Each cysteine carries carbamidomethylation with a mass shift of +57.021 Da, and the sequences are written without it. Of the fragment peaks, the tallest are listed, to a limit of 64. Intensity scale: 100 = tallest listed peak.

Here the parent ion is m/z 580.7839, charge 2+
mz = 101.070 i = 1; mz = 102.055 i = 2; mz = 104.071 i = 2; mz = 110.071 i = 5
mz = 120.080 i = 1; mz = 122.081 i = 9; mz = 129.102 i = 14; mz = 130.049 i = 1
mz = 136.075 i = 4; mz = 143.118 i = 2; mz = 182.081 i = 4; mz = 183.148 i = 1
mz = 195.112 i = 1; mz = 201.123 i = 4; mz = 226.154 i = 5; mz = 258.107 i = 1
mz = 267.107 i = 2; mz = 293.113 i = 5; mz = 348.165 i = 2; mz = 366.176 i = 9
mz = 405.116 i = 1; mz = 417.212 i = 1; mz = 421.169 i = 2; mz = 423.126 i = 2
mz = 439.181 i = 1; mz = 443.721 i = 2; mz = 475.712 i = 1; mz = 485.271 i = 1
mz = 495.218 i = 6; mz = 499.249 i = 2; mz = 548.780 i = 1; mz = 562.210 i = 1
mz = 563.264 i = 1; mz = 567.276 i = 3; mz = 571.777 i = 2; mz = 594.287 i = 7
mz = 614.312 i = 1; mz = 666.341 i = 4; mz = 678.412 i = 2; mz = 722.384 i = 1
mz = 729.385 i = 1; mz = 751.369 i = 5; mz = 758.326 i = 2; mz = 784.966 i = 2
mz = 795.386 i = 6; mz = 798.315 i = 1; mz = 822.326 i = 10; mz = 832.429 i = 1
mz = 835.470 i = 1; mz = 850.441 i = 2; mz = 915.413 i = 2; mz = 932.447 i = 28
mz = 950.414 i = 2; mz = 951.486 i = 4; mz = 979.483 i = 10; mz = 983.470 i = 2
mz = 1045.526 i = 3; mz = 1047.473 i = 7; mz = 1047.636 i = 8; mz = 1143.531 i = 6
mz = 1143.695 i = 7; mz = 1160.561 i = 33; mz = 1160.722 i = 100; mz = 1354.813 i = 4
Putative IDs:
1. DLHEVKQEY [0.99]
Mods: none
Molecular formula: C51H77N13O18
Backbone bonds with an ion: 8 of 8
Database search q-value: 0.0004
Protein: Mitochondrial Rho GTPase 1 (RHOT1, Q8IXI2)
Measured neutral mass: 1159.553 Da
Peak labels:
m/z 101.070: Imm-Q
m/z 102.055: Imm-E
m/z 110.071: Imm-H
m/z 136.075: Imm-Y
m/z 182.081: y1
m/z 201.123: a2
m/z 293.113: y2-H2O
m/z 348.165: b3-H2O
m/z 366.176: b3
m/z 417.212: b7-NH3²⁺
m/z 421.169: y3-H2O
m/z 439.181: y3
m/z 485.271: internal EVKQ
m/z 495.218: b4
m/z 567.276: y4
m/z 571.777: parent-H2O²⁺
m/z 594.287: b5
m/z 666.341: y5
m/z 722.384: b6
m/z 795.386: y6
m/z 832.429: b7-H2O
m/z 850.441: b7
m/z 915.413: y7-NH3
m/z 932.447: y7
m/z 951.486: a8
m/z 979.483: b8
m/z 1045.526: y8
m/z 1160.561: parent

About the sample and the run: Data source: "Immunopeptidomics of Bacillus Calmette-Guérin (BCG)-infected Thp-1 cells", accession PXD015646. Sample details: organism: Homo sapiens infected with Mycobacterium bovis BCG; strain: THP-1; material: macrophage-like cells (PMA-differentiated); treatment: infection with BCG-GFP; extract: HLA class I-bound peptides (W6/32 immunoprecipitation); fraction: pooled odd HPLC fractions. The analysis was done without digesting the sample with a protease. MS/MS acquired on Orbitrap Fusion Lumos.